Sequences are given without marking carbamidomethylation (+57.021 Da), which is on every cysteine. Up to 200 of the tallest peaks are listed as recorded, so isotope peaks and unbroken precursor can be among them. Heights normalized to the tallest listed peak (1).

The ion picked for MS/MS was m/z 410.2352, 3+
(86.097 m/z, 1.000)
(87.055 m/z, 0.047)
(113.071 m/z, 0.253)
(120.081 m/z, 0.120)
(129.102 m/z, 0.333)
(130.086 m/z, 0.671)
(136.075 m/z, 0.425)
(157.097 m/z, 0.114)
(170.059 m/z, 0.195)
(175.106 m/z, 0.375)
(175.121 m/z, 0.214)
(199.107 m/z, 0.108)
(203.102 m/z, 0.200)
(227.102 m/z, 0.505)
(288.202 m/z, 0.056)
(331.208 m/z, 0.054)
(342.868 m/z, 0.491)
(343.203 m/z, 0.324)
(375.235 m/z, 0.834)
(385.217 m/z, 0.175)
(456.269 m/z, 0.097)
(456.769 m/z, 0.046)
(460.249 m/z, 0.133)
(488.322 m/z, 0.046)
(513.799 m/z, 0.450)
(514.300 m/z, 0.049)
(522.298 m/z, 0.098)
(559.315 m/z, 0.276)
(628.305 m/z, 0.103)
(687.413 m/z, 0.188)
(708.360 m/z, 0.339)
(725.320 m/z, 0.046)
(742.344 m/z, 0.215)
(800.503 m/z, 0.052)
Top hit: TTPEIKVEGVR, probability 0.99
PTMs: none
Elemental formula: C53H93N15O18
Theoretical neutral mass: 1227.6823 Da
Precursor mass error: +1.2 ppm
Intensity explained: 46%
Bonds covered: 7 of 10
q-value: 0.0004
Species: Pseudomonas putida
Assigned peaks:
Imm-L/I: 86.097
a2: 175.106
y1: 175.121
b2: 203.102
y3: 331.208
y9+++: 342.868
y9+++ 13C: 343.203
y8-H2O++: 456.269
y8-H2O++ 13C: 456.769
y4: 460.249
y9++: 513.799
y9++ 13C: 514.300
y5: 559.315
y6: 687.413
y7: 800.503
Apparently also in the isolation window: RLDENNISLR/3 at m/z 410.56, with y2 288.202, y3 375.235, b3 385.217, b5 628.305, b6 742.344

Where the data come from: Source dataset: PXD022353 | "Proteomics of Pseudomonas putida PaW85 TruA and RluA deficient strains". The sample comes from Pseudomonas putida KT2440. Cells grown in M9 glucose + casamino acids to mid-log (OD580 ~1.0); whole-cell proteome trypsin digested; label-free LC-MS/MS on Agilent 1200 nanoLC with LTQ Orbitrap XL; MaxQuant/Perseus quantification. Sample details: strain: PaW85 (KT2440 isogenic); material: whole cells; genotype: wild type; medium: M9 glucose + casamino acids; time: mid-log phase. The protein sample was treated with trypsin for digestion. What were the spectra measured on? LTQ Orbitrap XL.